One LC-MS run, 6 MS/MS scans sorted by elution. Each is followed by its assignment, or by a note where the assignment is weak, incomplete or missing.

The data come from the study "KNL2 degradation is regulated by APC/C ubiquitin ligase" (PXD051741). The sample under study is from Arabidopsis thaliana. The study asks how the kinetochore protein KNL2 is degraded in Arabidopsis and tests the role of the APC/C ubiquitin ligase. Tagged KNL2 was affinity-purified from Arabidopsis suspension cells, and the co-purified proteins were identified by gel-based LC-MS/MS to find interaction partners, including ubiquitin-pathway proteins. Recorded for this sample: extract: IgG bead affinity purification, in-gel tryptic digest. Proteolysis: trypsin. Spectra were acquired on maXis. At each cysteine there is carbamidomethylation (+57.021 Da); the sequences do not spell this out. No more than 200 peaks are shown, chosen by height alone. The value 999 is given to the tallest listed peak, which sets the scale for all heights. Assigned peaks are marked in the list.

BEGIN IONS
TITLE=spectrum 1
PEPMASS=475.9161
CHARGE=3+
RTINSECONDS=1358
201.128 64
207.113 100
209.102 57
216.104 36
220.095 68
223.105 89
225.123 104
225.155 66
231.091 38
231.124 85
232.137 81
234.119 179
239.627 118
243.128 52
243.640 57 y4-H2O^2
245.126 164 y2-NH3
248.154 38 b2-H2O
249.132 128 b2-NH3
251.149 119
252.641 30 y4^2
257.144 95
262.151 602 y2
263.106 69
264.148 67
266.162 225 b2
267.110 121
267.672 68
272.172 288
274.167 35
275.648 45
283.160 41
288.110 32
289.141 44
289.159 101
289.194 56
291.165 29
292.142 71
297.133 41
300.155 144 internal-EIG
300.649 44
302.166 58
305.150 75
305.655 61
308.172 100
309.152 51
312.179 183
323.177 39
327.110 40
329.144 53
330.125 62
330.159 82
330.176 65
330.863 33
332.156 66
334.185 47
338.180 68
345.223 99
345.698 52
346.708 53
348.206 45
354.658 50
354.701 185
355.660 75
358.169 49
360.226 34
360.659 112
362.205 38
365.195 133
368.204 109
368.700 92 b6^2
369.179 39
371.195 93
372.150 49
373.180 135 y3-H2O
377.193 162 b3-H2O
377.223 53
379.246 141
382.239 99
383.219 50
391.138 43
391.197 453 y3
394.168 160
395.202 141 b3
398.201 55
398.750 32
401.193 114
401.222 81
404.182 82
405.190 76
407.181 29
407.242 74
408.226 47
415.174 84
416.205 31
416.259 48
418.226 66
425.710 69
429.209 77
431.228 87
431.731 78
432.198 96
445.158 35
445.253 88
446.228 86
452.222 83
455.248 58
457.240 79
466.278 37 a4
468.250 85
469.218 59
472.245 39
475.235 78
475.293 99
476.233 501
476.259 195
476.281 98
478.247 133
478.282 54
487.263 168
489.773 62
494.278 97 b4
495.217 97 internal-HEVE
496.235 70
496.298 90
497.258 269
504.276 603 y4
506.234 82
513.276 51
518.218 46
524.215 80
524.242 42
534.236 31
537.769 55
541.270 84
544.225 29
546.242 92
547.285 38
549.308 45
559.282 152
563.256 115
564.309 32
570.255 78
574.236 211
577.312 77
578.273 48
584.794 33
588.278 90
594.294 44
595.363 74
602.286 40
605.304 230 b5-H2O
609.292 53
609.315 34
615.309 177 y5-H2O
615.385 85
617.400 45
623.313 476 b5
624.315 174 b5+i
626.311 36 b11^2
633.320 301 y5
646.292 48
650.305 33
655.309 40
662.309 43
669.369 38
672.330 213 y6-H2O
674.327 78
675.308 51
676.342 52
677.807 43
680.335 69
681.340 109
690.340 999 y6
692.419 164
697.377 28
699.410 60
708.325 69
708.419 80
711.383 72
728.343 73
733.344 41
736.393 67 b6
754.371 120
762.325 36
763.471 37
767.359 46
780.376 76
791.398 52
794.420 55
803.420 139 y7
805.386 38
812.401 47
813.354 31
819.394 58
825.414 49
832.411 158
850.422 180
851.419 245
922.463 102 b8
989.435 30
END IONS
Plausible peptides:
#1 KHEVEIGELESR [high]
Modifications: none | Precursor error: +0.4 ppm | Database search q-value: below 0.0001 | Measured neutral mass: 1424.726 Da | Stretches of unproven order: K1-H2

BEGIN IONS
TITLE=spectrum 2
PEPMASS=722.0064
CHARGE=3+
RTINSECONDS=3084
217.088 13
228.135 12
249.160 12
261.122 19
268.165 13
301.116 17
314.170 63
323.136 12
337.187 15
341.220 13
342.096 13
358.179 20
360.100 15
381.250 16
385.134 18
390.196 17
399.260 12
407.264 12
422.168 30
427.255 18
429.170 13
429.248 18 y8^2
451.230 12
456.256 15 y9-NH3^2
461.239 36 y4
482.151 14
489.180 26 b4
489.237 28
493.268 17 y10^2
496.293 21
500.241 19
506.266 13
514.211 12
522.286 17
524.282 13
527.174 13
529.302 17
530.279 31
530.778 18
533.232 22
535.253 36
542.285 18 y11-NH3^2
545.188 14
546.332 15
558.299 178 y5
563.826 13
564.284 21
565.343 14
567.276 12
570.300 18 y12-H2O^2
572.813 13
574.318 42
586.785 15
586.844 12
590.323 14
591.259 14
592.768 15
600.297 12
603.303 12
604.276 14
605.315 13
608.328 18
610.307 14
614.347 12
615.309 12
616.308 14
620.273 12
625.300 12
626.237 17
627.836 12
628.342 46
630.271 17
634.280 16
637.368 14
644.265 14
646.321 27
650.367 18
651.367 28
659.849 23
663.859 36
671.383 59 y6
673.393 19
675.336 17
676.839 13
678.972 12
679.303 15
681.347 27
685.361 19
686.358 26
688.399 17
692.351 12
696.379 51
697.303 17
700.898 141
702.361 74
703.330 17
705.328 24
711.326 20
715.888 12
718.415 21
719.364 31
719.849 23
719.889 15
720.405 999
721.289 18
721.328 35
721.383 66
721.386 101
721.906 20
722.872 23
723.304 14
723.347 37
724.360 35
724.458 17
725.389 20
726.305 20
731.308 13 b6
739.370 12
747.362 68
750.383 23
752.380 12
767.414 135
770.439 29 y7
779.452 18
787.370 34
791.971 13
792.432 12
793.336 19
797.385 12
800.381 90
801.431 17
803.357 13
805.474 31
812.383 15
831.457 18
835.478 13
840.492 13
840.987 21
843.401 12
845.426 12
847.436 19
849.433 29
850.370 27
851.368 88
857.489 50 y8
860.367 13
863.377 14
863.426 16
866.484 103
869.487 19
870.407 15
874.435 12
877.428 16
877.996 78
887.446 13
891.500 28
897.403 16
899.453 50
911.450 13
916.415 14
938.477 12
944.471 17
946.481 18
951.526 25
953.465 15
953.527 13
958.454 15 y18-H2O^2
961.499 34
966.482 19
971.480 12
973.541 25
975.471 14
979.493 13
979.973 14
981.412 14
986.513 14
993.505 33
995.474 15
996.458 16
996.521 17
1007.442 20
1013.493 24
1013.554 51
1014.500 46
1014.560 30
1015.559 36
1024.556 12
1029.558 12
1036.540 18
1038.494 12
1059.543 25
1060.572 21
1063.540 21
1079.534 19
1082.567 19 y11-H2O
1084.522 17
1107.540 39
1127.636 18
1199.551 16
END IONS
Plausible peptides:
#1 TEEEIEEFGDGASVLPNTAR [fairly high]
Modifications: none | Precursor error: +0.3 ppm | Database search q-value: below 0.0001 | Measured neutral mass: 2162.997 Da | Stretches of unproven order: T1-E4, I5-E6, E7-D10, G11-A12, N17-R20

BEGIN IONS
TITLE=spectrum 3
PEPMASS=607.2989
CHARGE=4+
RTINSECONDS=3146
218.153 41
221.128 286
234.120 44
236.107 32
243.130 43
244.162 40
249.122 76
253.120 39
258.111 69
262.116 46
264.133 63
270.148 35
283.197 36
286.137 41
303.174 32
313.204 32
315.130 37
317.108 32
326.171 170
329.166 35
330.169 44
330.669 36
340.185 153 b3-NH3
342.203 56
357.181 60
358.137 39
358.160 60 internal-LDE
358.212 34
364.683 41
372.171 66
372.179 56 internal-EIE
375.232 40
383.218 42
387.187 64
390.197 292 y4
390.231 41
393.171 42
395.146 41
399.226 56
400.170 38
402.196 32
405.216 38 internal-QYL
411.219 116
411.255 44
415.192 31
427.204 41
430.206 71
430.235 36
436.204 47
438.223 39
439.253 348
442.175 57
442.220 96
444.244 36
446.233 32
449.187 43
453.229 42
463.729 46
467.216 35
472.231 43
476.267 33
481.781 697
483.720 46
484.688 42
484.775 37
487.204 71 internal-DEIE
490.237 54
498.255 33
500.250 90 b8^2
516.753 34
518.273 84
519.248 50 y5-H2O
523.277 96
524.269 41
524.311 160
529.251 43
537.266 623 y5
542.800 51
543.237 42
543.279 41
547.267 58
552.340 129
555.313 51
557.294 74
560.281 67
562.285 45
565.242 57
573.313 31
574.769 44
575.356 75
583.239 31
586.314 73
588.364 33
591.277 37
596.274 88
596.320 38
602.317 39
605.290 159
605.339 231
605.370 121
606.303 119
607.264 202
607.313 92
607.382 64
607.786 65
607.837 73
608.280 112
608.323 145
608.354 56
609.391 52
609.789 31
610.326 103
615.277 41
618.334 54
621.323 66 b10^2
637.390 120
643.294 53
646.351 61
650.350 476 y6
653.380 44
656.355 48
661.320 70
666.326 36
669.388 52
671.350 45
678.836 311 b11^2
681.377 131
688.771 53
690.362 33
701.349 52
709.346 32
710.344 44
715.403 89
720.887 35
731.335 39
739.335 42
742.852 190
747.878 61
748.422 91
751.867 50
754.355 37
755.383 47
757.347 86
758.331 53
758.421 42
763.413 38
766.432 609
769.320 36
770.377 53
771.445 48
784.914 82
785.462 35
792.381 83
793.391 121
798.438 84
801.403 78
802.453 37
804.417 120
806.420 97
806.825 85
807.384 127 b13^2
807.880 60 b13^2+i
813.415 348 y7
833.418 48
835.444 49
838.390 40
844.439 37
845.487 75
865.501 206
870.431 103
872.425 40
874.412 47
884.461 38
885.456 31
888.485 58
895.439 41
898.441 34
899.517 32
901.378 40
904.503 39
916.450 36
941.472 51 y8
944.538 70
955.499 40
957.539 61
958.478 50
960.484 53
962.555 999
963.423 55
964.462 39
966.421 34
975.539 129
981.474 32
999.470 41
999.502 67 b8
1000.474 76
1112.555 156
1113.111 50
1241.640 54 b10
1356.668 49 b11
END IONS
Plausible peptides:
#1 KLDELRDEIEDEQYLFGGEK [fairly high]
Modifications: none | Precursor error: +0.7 ppm | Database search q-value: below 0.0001 | Measured neutral mass: 2425.166 Da | Stretches of unproven order: K1-E8, I9-E10, G17-K20
Likely also present: TFPVEILYTK/2 at m/z 605.84, with b2 at 249.122, y4 at 524.311, y5 at 637.390, y6 at 766.432, y7 at 865.501, y8 at 962.555

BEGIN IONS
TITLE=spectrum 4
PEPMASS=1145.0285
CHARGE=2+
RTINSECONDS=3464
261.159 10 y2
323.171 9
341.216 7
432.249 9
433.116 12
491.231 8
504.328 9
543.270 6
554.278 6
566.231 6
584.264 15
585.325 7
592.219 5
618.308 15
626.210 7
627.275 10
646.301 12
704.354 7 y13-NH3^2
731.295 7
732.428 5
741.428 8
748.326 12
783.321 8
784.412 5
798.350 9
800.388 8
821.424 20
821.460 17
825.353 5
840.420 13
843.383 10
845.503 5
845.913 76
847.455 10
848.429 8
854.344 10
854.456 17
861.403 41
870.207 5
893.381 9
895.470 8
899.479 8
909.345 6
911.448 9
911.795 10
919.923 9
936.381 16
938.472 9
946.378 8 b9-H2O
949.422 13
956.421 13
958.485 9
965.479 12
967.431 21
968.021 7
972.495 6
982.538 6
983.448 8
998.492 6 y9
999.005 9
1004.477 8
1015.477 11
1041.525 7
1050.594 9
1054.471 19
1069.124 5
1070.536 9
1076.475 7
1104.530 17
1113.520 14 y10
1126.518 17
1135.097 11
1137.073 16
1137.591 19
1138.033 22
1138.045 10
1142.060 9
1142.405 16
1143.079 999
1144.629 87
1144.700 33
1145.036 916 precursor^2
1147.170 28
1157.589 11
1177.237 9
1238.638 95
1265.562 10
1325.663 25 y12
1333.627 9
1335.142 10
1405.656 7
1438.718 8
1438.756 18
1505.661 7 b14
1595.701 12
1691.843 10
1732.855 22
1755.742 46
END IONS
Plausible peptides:
#1 GDFAEEDTVLVDVDHLASDNK [low]
Measured neutral mass: 2288.042 Da

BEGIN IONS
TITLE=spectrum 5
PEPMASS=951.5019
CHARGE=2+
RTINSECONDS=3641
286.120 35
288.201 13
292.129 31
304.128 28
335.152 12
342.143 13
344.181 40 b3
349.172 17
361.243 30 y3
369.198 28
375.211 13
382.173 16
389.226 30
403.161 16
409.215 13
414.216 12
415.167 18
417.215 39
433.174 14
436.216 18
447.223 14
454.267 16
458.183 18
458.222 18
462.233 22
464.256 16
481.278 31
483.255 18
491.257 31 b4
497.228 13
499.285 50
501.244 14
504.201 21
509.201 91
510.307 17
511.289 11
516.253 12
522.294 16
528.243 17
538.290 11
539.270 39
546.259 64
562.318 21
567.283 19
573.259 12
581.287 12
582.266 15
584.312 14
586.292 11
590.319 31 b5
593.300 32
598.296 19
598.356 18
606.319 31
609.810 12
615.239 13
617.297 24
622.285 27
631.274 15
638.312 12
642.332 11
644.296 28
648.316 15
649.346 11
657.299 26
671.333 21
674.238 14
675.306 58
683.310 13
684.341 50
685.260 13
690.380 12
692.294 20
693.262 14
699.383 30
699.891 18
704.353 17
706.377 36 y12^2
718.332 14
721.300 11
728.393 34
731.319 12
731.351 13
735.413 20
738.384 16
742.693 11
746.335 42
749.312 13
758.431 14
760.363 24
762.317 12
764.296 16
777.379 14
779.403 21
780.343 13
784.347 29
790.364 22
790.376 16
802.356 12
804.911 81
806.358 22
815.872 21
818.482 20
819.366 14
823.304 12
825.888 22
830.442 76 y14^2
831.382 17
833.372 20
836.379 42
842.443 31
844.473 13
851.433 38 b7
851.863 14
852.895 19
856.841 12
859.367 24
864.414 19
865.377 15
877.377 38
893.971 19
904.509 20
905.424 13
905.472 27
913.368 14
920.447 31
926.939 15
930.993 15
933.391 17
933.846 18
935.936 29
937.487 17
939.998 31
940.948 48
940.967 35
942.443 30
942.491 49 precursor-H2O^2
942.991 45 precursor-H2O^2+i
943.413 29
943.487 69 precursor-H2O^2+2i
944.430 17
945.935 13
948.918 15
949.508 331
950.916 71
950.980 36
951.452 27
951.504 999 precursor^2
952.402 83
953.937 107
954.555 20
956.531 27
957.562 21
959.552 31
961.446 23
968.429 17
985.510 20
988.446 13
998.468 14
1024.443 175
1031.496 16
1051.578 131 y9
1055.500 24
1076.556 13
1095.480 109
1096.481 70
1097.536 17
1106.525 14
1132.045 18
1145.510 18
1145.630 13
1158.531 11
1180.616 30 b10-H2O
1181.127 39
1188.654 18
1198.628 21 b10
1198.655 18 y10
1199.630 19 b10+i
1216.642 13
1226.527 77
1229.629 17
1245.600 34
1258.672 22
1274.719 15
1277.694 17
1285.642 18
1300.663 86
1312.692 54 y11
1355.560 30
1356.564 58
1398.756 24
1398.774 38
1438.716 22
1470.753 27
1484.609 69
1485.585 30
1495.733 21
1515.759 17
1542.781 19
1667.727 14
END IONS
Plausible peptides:
#1 LETFVNFPIHDLDLTK [fairly high]
Modifications: none | Precursor error: -2.2 ppm | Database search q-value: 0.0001 | Measured neutral mass: 1900.989 Da | Stretches of unproven order: L1-E2, P8-H10, D11-D13, L14-K16

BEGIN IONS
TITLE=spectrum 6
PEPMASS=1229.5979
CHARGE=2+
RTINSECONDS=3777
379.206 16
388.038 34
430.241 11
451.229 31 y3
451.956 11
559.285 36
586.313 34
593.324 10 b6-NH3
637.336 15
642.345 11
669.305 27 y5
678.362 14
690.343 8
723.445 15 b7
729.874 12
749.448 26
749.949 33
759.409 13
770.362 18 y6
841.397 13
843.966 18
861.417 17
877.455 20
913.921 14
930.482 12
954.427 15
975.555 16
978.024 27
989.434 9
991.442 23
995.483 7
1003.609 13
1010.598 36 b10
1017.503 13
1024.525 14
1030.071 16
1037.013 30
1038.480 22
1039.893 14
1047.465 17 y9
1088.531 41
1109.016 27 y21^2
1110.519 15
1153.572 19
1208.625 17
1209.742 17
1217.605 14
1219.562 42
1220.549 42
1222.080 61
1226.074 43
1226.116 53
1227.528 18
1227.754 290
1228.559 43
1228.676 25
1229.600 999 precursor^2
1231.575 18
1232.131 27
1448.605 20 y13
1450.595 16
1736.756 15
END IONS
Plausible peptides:
#1 QLPATVISTVAQDSGYGTSMFER [fairly high]
Modifications: none | Precursor error: -1.4 ppm | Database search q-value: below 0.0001 | Measured neutral mass: 2457.181 Da | Stretches of unproven order: Q1-L2, P3-I7, S8-V10, A11-S14, G15-G17, S19-M20, F21-R23